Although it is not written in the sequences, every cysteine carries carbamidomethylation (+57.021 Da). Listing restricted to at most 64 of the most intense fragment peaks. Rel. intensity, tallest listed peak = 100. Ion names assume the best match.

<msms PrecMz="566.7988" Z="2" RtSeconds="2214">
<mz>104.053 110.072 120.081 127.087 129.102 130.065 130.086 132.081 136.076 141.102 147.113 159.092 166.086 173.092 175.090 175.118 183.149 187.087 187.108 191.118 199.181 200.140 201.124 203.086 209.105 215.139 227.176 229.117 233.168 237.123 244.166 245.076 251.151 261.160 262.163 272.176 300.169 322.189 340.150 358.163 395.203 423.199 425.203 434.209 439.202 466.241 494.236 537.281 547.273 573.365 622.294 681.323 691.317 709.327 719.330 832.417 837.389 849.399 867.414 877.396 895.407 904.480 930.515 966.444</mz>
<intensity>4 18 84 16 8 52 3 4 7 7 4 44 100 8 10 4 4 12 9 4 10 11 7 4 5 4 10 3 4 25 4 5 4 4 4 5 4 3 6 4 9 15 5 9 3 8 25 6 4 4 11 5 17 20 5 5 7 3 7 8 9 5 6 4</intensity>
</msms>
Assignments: 147.11: y1, 573.37: y5, 930.52: y8, 203.09: b2, 129.10: y1-H2O, 130.09: y1-NH3, 200.14: y2-H2O, 201.12: y2-NH3, 175.09: a2, 104.05: Imm-M
Proposed peptide: AMDEIIEIAK (prob. 0.30); else anything else (prob. 0.70)
Neutral mass: 1131.583 Da

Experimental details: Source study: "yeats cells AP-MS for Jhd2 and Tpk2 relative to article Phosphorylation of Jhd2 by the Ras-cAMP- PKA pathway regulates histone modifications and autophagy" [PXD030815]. The sample analysed here came from Saccharomyces cerevisiae. The study asks how glucose availability, via the Ras-cAMP-PKA pathway, regulates histone H3K4 trimethylation through phosphorylation of the demethylase Jhd2 by the PKA subunit Tpk2. Affinity purification-mass spectrometry of tagged Jhd2 and Tpk2 from yeast was used to find interacting proteins and to map Jhd2 phosphorylation sites (S321, S340). Sample conditions: material: affinity-purified protein complexes from cell lysate; medium: YPD rich medium; time: grown to OD600 1.0; extract: anti-FLAG or IgG bead affinity purification, on-bead trypsin digest. The protease here was trypsin. The peptide ions were fragmented by HCD; the mass spectrometer was Q Exactive HF.